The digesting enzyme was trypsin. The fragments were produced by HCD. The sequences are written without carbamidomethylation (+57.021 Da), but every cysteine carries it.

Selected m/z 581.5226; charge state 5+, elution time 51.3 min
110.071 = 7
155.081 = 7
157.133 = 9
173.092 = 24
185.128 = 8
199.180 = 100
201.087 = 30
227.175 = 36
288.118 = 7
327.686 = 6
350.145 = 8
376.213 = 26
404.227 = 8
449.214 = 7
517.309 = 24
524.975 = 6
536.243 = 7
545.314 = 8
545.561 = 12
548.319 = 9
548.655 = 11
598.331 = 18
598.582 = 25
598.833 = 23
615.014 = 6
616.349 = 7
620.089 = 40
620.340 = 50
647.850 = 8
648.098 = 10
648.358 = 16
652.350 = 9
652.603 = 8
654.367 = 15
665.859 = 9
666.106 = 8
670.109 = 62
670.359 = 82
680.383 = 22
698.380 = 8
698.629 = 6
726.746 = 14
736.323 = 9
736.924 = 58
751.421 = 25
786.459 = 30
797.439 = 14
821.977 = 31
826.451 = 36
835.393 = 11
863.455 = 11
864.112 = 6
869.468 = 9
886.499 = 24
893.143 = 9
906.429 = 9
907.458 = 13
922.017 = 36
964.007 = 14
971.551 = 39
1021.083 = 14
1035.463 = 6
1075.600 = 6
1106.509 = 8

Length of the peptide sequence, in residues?
Peptide length = 26 residues.

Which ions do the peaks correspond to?
404.227	y3 +QTR
517.309	y4 +L
654.367	y5 +H
327.686	y5²⁺
751.421	y6 +P
376.213	y6²⁺
1075.600	y9 +PNI
616.349	y10²⁺ +R
680.383	y11²⁺ +Q
736.924	y12²⁺ +I
786.459	y13²⁺ +V
821.977	y14²⁺ +A
548.319	y14³⁺
886.499	y15²⁺ +E
922.017	y16²⁺ +A
615.014	y16³⁺
971.551	y17²⁺ +V
1021.083	y18²⁺ +V
726.746	y19³⁺ +H
797.439	y21³⁺ +PN[Deamidated]
826.451	y22³⁺ +S
869.468	y23³⁺ +E
893.143	y24³⁺ +A
227.175	b2 +LL
199.180	a2
157.133	int LA-CO
173.092	int AE-CO
185.128	int LA
201.087	int AE
288.118	int AES
350.145	int PN[Deamidated]H
449.214	int PN[Deamidated]HV
110.071	imm(H)
548.655	y14³⁺ iso1

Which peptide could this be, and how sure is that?
LLAESPN[Deamidated]HVVAEAVIQRPNIPHLQTR
Reliability: 95%

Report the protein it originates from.
Prolyl 4-hydroxylase subunit alpha-3 (P4HA3, Q7Z4N8), residues 273 to 298.

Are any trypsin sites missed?
No.

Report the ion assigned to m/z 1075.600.
Peak m/z 1075.600 -> y9: the last 9 residues (PNIPHLQTR), charge 1+.

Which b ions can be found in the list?
b2.